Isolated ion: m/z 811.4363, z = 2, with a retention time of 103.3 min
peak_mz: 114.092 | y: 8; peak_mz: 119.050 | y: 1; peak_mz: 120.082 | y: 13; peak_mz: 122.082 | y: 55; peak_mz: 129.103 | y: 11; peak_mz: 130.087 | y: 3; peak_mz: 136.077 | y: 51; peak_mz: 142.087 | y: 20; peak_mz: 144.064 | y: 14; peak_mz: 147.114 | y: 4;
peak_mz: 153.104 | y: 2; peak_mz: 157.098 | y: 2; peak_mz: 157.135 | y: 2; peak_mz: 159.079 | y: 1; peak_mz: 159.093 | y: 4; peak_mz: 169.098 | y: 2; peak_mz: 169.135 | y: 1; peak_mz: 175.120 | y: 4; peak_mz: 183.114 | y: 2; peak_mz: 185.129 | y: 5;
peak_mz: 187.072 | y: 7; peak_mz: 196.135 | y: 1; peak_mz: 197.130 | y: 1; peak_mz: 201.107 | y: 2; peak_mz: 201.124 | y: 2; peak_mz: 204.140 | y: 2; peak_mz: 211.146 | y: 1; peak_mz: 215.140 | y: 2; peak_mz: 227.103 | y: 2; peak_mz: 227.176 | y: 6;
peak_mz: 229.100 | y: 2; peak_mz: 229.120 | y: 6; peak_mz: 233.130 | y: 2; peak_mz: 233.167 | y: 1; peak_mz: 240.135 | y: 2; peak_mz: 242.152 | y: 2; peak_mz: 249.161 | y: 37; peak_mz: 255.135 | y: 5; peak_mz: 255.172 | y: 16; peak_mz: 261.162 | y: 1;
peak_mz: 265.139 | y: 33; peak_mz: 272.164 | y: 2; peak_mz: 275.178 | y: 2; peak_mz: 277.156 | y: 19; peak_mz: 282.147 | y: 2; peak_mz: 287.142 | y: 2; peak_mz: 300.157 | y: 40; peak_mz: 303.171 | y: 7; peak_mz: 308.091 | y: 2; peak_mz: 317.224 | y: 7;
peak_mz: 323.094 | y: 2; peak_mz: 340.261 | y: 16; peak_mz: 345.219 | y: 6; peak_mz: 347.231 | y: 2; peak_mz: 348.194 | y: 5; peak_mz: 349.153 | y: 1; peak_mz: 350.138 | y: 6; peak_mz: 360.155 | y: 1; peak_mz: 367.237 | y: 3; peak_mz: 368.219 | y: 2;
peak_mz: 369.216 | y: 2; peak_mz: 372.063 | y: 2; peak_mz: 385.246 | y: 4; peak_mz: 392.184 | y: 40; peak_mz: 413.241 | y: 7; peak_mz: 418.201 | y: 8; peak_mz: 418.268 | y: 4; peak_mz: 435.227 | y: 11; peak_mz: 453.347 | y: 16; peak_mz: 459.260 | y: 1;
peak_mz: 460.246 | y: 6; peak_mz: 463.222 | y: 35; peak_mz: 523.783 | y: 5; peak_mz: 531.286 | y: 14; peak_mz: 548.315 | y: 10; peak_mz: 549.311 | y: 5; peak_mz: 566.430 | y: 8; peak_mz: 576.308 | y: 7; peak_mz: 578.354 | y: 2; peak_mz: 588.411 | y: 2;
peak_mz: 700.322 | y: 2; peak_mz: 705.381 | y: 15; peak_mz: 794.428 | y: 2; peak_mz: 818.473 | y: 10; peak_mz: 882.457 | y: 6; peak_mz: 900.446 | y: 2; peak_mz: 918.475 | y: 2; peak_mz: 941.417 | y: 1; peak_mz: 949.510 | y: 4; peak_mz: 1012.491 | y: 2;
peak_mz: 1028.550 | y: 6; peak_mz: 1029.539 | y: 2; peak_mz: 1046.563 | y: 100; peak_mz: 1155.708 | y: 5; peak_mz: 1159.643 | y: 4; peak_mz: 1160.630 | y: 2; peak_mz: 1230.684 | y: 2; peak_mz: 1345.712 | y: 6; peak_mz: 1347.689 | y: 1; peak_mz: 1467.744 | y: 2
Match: YLDALPMIGTEASLK
Certainty: firm
Alternatives: none
Elemental formula: C73H120N16O23S; Theoretical neutral mass: 1620.8433 Da; Precursor mass error: +9.1 ppm; Backbone bonds with an ion: 10 of 14; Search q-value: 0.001; From protein: Vitellogenin domain-containing protein (IscW_ISCW004526, B7PH02); Location: 259-273; Organism: Ixodes scapularis; Neutral mass: 1620.858 Da; Termini: one end was not made by the enzyme; Stretches of unproven order: Y1-L2, G9-E11, S13-L14
Fragment ions: 129.103 y1-H2O+, 130.087 y1-NH3+, 136.077 imm(Y), 147.114 y1+, 157.135 int(AL-CO), 159.079 int(GT), 183.114 int(SL-H2O), 185.129 int(AL), 187.072 int(DA), 201.107 int(PM-CO), 201.124 int(SL), 211.146 int(LP), 229.100 int(PM), 229.120 int(LD), 249.161 a2+, 272.164 int(IGT), 277.156 b2+, 300.157 int(LDA), 347.231 y3+, 392.184 b3+, 413.241 int(LDAL), 418.268 y4+, 435.227 a4+, 463.222 b4+, 523.783 y10++, 548.315 a5+, 576.308 b5+, 705.381 y7+, 818.473 y8+, 949.510 y9+, 1028.550 y10-H2O+, 1029.539 y10-NH3+, 1046.563 y10+, 1159.643 y11+, 1230.684 y12+, 1345.712 y13+

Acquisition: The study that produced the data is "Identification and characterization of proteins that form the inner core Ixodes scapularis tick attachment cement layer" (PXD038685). The study's record names Ixodes scapularis and Oryctolagus cuniculus. Sample conditions: extract: urea protein extract, trypsin digest. Cleavage enzyme: trypsin. Note that the instrument was Q Exactive HF.